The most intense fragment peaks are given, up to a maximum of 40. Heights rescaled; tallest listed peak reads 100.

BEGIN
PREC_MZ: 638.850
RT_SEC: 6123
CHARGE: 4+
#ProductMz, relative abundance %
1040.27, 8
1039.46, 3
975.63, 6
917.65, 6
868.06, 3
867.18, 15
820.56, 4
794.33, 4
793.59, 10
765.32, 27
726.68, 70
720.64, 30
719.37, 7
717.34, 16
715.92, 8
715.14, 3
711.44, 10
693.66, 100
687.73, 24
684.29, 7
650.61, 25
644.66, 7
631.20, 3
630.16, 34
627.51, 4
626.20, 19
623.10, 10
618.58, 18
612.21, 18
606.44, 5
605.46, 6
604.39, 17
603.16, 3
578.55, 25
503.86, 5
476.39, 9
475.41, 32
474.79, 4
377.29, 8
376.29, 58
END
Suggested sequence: (tmt)-C(cam)ILHLRPYFVGM(ox)TDEVK(tmt)
Confidence: very strong, 99%
Molecular formula: C110[13C]8H188N26[15N]2O30S2; Backbone bonds with an ion: 9 of 16; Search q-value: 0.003; Protein match: Uncharacterized protein (PAPYR_6440, A0ABQ8UF94); Protein's organism: Paratrimastix pyriformis; Observed mass: 2551.371 Da; Order not shown by the fragments: C1-I2, L3-P7, Y8-V10
Assigned peaks: 693.66 [b15^3+]; 726.68 [b16^3+]; 376.29 [y1]; 475.41 [y2]; 765.32 [b10^2+]; 650.61 [b14^3+]; 578.55 [b12^3+]; 612.21 [b13^3+]; 604.39 [y3]; 717.34 [y10^2+]; 867.18 [b12^2+]; 793.59 [b11^2+]; 476.39 [y2 isotope]; 719.37 [y4]; 684.29 [y15^3+]; 917.65 [b13^2+]; 605.46 [y3 isotope]; 820.56 [y5]; 1039.46 [b15^2+]

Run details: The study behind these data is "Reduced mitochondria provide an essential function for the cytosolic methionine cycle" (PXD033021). The material is from Paratrimastix pyriformis. Recorded for this sample: material: cells; tmt channels: differential centrifugation subcellular fractions (LOPIT). Proteins were proteolysed with trypsin. For these measurements the instrument was Orbitrap Fusion and fragmentation was done by CID. Fragment masses are of low resolution, good to about 0.5 m/z.